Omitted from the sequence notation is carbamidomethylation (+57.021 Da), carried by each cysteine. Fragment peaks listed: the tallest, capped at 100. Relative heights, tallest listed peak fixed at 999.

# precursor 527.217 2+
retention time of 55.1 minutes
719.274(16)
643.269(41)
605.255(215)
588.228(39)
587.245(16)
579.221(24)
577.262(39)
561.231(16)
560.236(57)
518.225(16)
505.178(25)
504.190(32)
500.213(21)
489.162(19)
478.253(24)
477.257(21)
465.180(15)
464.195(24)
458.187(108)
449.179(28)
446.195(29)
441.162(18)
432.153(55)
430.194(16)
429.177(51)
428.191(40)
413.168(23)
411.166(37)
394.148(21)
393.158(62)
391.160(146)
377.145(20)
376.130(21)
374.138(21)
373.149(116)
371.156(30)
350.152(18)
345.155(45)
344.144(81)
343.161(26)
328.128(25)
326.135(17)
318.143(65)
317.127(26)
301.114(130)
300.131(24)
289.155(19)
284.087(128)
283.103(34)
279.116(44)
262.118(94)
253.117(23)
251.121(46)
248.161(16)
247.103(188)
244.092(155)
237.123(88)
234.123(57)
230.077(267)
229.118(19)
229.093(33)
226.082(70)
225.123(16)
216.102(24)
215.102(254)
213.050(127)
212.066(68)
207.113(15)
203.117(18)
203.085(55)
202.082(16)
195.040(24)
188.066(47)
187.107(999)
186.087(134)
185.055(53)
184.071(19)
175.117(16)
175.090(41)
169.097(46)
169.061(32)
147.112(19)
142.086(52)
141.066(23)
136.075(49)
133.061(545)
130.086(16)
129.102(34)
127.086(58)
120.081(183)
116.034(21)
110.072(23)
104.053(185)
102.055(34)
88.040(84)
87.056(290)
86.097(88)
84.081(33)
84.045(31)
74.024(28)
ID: DVENFMANN - 0.99
Monoisotopic mass: 1052.4233 Da | Explained intensity: 73% | Bonds covered: 7 of 8 | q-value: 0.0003 | Protein: Xaa-Pro aminopeptidase (pepP, D8DZF0) | Species: Segatella baroniae
Annotation:
84.045,E-H2O immonium
87.056,N immonium
88.040,a(1)
102.055,E immonium
104.053,M immonium
116.034,y(1)-NH3
120.081,F immonium
133.061,y(1)
175.090,MA-CO internal
186.087,AN internal
187.107,a(2)
203.085,MA internal
215.102,b(2)
226.082,EN-H2O internal
229.093,y(2)-H2O
229.118,VE internal
230.077,y(2)-NH3
234.123,NF-CO internal
244.092,EN internal
247.103,y(2)
251.121,FM-CO internal
262.118,NF internal
279.116,FM internal
300.131,y(3)-H2O
301.114,y(3)-NH3
317.127,MAN internal
318.143,y(3)
326.135,b(3)-H2O
343.161,VEN internal
344.144,b(3)
350.152,FMA internal
373.149,ENF-H2O internal
391.160,ENF internal
393.158,NFM internal
430.194,a(4)
432.153,y(4)-NH3
441.162,b(4)-NH3
449.179,y(4)
458.187,b(4)
464.195,NFMA internal
577.262,a(5)
579.221,y(5)-NH3
587.245,b(5)-H2O
588.228,b(5)-NH3
605.255,b(5)
719.274,b(6)-NH3

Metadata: Sample from Segatella baroniae B14. Experimental condition: strain: B14; material: cells; medium: M2-B. Protein cleavage by trypsin. Precursors were fragmented using HCD; instrument: Q Exactive HF.